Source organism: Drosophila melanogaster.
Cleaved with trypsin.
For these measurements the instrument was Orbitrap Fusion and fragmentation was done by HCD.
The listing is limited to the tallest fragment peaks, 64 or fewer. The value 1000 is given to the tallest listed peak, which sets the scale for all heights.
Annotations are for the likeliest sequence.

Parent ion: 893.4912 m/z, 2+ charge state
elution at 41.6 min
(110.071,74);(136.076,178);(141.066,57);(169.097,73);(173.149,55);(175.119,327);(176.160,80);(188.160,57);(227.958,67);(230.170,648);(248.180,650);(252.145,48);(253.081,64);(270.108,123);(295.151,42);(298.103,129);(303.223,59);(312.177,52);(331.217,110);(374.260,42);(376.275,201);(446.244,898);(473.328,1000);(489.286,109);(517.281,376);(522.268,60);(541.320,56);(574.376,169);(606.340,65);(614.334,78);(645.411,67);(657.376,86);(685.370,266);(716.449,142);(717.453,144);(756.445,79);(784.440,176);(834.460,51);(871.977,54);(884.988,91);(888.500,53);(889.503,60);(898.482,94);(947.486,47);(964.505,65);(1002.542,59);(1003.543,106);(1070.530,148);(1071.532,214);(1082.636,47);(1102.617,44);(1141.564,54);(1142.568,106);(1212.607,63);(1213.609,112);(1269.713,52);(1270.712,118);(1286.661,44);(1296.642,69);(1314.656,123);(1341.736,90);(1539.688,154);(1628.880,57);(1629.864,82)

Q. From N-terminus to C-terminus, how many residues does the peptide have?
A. It has 14 residues.

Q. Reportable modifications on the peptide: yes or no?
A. Yes. Modification(s): a TMT 6/10/11-plex tag on the N-terminus and a TMT 6/10/11-plex tag on K14.

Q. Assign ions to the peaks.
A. 376.275 [y1], 473.328 [y2], 574.376 [y3], 645.411 [y4], 716.449 [y5], 888.500 [y7], 1002.542 [y8], 331.217 [b1], 446.244 [b2], 517.281 [b3], 614.334 [b4], 685.370 [b5], 784.440 [b6], 898.482 [b7], 1070.530 [b9], 1141.564 [b10], 1212.607 [b11], 303.223 [a1], 489.286 [a3], 657.376 [a5], 756.445 [a6], 169.097 [AP internal], 230.170 [tag ion], 889.503 [y7 isotope]

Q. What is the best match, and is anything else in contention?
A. [TMT6plex]-TDAPAVNGDAATPK[TMT6plex] (99%)